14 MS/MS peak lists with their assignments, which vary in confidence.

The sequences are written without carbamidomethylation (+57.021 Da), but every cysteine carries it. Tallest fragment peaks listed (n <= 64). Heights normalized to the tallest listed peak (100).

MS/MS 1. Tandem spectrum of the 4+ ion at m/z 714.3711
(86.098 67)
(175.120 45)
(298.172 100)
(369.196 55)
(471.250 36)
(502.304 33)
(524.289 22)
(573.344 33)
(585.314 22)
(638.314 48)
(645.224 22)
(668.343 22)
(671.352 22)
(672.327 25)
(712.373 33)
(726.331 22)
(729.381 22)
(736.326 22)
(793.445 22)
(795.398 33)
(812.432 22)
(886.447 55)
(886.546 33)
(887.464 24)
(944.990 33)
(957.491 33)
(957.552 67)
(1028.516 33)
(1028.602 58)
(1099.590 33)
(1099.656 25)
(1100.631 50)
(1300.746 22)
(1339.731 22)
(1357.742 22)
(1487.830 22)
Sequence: (+42.01)-AAIAASEVLVDSAEEGSLAAAAELAAQKR
Confidence in the match: weak
Other possibilities: none close
Fragment matches:
immonium L/I 86.098
y1 175.120
b3 298.172
y4 502.304
y5 573.344
b7-18 638.314
y9 957.552
y10 1028.602
y14-17 1339.731

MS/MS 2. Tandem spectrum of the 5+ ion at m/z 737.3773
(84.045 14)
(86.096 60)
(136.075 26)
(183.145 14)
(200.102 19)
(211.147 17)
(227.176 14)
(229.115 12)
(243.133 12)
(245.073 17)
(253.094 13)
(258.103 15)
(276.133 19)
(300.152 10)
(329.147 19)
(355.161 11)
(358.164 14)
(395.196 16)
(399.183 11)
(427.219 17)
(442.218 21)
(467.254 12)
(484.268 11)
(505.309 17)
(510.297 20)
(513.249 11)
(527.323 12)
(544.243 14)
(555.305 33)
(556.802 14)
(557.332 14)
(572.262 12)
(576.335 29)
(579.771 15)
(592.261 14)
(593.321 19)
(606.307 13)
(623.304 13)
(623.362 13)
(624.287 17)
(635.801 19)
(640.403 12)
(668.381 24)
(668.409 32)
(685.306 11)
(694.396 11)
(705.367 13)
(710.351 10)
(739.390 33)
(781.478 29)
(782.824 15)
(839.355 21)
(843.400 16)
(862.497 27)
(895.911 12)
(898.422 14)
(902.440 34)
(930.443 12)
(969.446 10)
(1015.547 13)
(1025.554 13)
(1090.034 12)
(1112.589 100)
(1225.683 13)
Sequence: AQELLLILDEYWQNHPELHDIPIYYASSLAK
Confidence in the match: strong
Other possibilities: none close
Molecular formula: C172H256N40O50
Calculated monoisotopic mass: 3681.8719 Da
Error: -5.9 ppm
Share of listed intensity explained: 40%
Backbone bonds with an ion: 11 of 30
Fragment matches:
immonium E-18 84.045
immonium L/I 86.096
immonium Y 136.075
b2 200.102
b3 329.147
b5 555.305
y10^2 556.802
y6 576.335
a6 640.403
b6 668.409
y7 739.390
b7 781.478
y23^3 930.443
y9 1015.547
y19-17^2 1090.034
y10 1112.589
y11 1225.683

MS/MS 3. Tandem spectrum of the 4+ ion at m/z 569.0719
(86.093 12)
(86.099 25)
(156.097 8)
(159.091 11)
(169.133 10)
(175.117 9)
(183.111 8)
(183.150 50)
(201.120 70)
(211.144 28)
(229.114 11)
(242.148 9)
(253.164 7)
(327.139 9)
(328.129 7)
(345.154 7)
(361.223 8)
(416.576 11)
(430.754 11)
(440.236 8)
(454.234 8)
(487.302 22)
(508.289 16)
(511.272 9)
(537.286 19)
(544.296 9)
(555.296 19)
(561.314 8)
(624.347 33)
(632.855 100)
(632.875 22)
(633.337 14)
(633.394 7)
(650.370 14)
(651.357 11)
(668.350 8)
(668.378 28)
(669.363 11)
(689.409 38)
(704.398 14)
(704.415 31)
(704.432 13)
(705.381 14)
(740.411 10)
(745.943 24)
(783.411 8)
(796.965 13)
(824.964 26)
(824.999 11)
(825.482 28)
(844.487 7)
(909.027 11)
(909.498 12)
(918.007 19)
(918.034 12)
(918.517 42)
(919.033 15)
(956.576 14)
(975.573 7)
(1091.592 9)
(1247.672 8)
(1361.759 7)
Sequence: DIPIWGTLIQYIRPVFVSR
Confidence in the match: very strong
Other possibilities: none close
Molecular formula: C109H169N27O26
Calculated monoisotopic mass: 2272.2732 Da
Error: -6.5 ppm
Share of listed intensity explained: 59%
Backbone bonds with an ion: 12 of 18
Fragment matches:
immonium L/I 86.099
immonium W 159.091
y1 175.117
internal IP-28 183.150
a2 201.120
internal IP 211.144
b2 229.114
internal IQ 242.148
internal WGT 345.154
y3 361.223
y7^2 430.754
y8^2 487.302
y4 508.289
internal QYIR 561.314
y10-17^2 624.347
y10^2 632.855
internal PIWGTL 668.378
y11^2 689.409
y6 704.415
y12^2 745.943
b7 783.411
y14^2 824.964
y15-18^2 909.027
y15-17^2 909.498
y15^2 918.007
y8-17 956.576
y10-17 1247.672

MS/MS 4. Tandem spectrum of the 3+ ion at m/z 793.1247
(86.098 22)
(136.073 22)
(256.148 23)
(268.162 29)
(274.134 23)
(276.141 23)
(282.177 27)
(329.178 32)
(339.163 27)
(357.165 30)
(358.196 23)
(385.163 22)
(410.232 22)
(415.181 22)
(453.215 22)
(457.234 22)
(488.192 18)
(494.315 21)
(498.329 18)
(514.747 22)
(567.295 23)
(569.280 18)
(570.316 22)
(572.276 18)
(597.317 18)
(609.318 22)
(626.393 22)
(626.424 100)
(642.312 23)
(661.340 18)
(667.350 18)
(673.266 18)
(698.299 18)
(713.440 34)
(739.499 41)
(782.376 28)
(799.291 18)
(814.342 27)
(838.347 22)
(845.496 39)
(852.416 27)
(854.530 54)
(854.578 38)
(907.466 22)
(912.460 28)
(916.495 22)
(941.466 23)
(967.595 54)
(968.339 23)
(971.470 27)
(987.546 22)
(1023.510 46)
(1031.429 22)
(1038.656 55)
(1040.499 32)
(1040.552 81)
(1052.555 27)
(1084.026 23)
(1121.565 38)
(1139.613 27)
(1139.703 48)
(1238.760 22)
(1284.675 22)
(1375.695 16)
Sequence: VGEAVQNTLGAVVTAIDIPLGLVK
Confidence in the match: strong
Other possibilities: none close
Molecular formula: C107H185N27O33
Calculated monoisotopic mass: 2376.3628 Da
Error: -4.4 ppm
Share of listed intensity explained: 31%
Backbone bonds with an ion: 7 of 23
Fragment matches:
immonium L/I 86.098
b4-18 339.163
y6 626.424
y7 739.499
b8-17 782.376
y8 854.530
b11-17 1023.510
y10 1038.656
b11 1040.552
b12 1139.613
y11 1139.703
y12 1238.760

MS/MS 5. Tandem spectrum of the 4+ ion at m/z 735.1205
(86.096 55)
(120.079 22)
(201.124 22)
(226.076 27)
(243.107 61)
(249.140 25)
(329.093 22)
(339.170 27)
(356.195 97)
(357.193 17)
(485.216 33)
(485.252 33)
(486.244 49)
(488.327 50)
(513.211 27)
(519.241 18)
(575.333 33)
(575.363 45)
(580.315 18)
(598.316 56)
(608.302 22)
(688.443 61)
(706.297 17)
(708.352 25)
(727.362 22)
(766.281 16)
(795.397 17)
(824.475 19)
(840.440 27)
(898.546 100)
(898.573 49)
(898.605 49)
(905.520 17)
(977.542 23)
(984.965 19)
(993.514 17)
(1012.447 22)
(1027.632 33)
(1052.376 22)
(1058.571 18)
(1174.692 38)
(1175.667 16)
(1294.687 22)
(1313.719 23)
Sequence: NQLEIQNLQEDWDHFEPLLSSLLR
Confidence in the match: strong
Other possibilities: none close
Molecular formula: C131H201N35O42
Calculated monoisotopic mass: 2936.4668 Da
Error: -4.7 ppm
Share of listed intensity explained: 45%
Backbone bonds with an ion: 10 of 23
Fragment matches:
immonium L/I 86.096
immonium F 120.079
b2 243.107
b3-17 339.170
b3 356.195
y4 488.327
y5 575.363
b5-18 580.315
b5 598.316
y6 688.443
b7 840.440
y8 898.573
y9 1027.632
y10 1174.692

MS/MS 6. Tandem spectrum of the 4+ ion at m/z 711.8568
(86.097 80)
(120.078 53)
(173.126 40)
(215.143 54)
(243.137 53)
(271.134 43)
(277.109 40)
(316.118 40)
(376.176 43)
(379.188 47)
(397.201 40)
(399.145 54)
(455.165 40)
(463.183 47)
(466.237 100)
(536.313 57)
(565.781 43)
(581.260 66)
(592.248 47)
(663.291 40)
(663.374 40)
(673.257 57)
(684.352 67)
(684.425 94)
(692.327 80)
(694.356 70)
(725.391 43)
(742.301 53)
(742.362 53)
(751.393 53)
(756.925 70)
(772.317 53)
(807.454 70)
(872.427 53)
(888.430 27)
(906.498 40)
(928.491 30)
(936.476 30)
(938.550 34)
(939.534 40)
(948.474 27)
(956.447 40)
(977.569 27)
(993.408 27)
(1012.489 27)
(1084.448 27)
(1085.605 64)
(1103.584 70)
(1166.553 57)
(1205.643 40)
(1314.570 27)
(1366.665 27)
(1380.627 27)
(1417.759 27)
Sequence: SNDPQMVAENFVPPLLDAVLIDYQR
Confidence in the match: strong
Other possibilities: none close
Molecular formula: C127H198N32O40S
Calculated monoisotopic mass: 2843.4164 Da
Error: -6.4 ppm
Share of listed intensity explained: 26%
Backbone bonds with an ion: 8 of 24
Fragment matches:
immonium L/I 86.097
immonium F 120.078
y3 466.237
y4 581.260
b6 673.257
y5 694.356
y13^2 756.925
b7 772.317
y7 906.498
y16-17^2 928.491
y10 1205.643
b12-18 1314.570

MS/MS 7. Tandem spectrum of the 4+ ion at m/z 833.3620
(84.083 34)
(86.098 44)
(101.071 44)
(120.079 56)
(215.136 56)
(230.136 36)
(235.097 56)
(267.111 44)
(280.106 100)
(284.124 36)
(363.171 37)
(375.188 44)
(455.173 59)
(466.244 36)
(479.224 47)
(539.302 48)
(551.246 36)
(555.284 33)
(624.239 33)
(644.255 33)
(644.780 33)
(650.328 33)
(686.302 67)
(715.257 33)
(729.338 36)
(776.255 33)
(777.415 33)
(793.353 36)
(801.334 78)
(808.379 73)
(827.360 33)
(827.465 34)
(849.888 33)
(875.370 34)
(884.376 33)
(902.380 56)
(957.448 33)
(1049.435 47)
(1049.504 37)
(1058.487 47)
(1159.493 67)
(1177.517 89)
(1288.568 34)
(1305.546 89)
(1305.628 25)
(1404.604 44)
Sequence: LTPGCEAEAETEAICFFVQQFTDMEHNR
Confidence in the match: strong
Other possibilities: none close
Molecular formula: C142H212N38O49S3
Calculated monoisotopic mass: 3329.4427 Da
Error: -7.2 ppm
Share of listed intensity explained: 42%
Backbone bonds with an ion: 10 of 27
Fragment matches:
immonium L/I 86.098
immonium Q 101.071
immonium F 120.079
b2 215.136
internal CFF 455.173
y10-17^2 644.780
y5 686.302
b7 729.338
y6 801.334
y13^2 849.888
y7-18 884.376
y7 902.380
y8 1049.435
b11 1159.493
y9 1177.517
y10 1305.546

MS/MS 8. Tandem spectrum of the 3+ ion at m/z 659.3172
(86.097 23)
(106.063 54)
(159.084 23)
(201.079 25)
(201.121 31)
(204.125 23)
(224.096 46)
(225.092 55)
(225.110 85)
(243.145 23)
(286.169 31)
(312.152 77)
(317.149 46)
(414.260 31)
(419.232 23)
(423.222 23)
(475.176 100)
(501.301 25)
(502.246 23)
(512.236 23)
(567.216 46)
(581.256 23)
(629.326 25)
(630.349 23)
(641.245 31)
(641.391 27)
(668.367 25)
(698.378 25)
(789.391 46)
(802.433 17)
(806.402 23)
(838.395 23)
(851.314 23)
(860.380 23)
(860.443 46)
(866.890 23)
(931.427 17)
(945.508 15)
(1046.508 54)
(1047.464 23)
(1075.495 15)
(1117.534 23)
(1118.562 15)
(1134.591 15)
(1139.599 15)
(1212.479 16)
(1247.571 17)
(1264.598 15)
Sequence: (-17.03)-QSLAESLFAWACQSPLGK
Confidence in the match: strong
Other possibilities: none close
Molecular formula: C89H134N22O27S
Calculated monoisotopic mass: 1974.9509 Da
Error: -10.7 ppm
Share of listed intensity explained: 25%
Backbone bonds with an ion: 8 of 17
Fragment matches:
immonium L/I 86.097
b3 312.152
y5 501.301
b5 512.236
b6-18 581.256
y7 789.391
y8 860.443
y9 1046.508
y10 1117.534
y11-17 1247.571
y11 1264.598

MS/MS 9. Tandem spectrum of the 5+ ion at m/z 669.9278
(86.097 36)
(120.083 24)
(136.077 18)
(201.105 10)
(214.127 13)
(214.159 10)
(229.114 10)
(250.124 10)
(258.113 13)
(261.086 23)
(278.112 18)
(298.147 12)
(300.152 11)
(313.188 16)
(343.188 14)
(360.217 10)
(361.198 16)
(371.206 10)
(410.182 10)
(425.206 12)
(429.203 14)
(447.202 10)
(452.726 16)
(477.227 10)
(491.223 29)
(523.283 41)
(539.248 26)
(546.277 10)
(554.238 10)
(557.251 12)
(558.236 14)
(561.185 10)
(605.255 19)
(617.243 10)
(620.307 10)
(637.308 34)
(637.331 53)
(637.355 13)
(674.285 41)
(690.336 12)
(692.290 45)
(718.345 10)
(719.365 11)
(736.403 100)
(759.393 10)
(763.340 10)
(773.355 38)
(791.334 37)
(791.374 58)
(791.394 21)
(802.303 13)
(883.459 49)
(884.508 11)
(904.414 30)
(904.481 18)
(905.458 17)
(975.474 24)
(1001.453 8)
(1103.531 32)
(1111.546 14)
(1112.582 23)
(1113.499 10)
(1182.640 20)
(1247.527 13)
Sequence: KSEMESVLAQLDNYGQQELADLFVNYNVK
Confidence in the match: strong
Other possibilities: none close
Molecular formula: C147H229N37O50S
Calculated monoisotopic mass: 3344.6235 Da
Error: -6.2 ppm
Share of listed intensity explained: 54%
Backbone bonds with an ion: 11 of 28
Fragment matches:
immonium L/I 86.097
immonium F 120.083
immonium Y 136.077
internal EM 261.086
internal NY 278.112
internal LAD 300.152
y3 360.217
b8^2 452.726
internal VNYN 491.223
y4 523.283
b5 605.255
y5-17 620.307
y5 637.331
b6-18 674.285
b6 692.290
y6-17 719.365
y6 736.403
b7-18 773.355
b7 791.374
y7 883.459
b9 975.474
b10 1103.531

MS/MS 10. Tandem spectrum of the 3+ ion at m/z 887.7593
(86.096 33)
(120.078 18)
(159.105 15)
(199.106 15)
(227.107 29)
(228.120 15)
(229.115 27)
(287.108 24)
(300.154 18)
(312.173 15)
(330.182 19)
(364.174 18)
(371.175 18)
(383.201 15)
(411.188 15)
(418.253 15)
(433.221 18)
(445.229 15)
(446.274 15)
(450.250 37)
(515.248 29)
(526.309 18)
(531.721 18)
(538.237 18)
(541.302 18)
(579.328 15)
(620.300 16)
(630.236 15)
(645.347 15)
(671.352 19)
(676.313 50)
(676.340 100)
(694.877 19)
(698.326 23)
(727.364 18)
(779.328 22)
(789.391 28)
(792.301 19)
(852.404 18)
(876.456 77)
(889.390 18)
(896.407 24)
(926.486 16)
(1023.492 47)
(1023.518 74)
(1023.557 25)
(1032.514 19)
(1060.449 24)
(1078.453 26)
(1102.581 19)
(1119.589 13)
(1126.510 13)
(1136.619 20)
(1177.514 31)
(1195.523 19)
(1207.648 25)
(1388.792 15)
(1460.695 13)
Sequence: NLGNSCYLSSVMQAIFSIPEFQR
Confidence in the match: strong
Other possibilities: none close
Molecular formula: C117H181N31O36S2
Calculated monoisotopic mass: 2660.2727 Da
Error: -6.2 ppm
Share of listed intensity explained: 36%
Backbone bonds with an ion: 7 of 22
Fragment matches:
immonium L/I 86.096
y3-17 433.221
y3 450.250
y5 676.340
b7-17 792.301
y7 876.456
y8 1023.518
b10-18 1078.453
y9-17 1119.589
y9 1136.619
b11-18 1177.514
b11 1195.523
y10 1207.648

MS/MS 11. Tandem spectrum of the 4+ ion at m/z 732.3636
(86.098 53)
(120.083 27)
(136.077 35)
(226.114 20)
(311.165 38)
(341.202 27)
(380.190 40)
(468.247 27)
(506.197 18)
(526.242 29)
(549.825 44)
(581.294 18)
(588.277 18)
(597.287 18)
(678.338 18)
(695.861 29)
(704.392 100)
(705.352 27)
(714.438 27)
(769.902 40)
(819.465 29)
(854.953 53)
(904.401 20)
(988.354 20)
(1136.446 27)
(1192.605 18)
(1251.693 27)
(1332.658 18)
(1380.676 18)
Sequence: SVLEDMEDSVLAVMPPDIAAEAQALRR
Confidence in the match: weak
Other possibilities: none close
Fragment matches:
immonium L/I 86.098
internal PDIAA 468.247
y10^2 549.825
internal PDIAAE 597.287
y13^2 704.392
y6 714.438
y14^2 769.902
y16^2 854.953

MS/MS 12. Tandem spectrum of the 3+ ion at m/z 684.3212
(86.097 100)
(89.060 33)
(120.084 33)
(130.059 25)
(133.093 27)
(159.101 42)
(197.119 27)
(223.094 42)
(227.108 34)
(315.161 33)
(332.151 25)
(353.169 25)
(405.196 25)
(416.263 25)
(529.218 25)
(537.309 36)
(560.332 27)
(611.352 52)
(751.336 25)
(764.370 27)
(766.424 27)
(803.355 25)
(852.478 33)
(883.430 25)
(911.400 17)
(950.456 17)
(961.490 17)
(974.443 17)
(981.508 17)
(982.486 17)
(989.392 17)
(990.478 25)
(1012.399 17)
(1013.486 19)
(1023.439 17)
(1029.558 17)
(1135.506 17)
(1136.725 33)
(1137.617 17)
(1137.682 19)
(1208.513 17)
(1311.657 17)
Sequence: no confident match

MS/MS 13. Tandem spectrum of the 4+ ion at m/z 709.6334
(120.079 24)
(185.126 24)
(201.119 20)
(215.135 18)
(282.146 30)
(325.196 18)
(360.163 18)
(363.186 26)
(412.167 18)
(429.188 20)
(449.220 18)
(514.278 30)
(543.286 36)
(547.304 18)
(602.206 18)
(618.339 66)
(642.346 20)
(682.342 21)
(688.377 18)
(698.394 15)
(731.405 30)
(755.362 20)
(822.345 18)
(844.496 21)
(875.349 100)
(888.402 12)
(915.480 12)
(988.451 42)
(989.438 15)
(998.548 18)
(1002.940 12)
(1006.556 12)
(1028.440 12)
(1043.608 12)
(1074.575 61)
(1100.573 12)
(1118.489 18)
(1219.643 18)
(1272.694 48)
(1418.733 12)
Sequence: AIMNLVTGVTSLTFNPTTEILAIASEK as its M+1 isotope
Confidence in the match: very weak
Other possibilities: none close
Fragment matches:
immonium F 120.079
b2 185.126
y3 363.186
b5 543.286
y5 547.304
y6 618.339
b6 642.346
y8 844.496
y10 1074.575
y12 1272.694

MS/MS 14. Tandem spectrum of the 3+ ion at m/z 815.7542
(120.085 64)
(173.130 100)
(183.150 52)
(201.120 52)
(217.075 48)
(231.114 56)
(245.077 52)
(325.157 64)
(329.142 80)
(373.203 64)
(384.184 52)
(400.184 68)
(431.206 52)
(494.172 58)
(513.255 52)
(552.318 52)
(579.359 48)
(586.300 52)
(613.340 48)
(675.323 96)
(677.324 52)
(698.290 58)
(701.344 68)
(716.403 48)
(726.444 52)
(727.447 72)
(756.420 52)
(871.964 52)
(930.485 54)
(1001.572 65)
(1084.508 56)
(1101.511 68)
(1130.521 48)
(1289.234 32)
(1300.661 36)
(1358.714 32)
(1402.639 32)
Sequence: not identified

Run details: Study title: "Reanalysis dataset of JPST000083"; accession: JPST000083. Source species: Homo sapiens. Conditions of this sample: strain: 414C2 induced pluripotent stem cell line; material: cells. Proteins were digested with trypsin. Measured on TripleTOF 5600.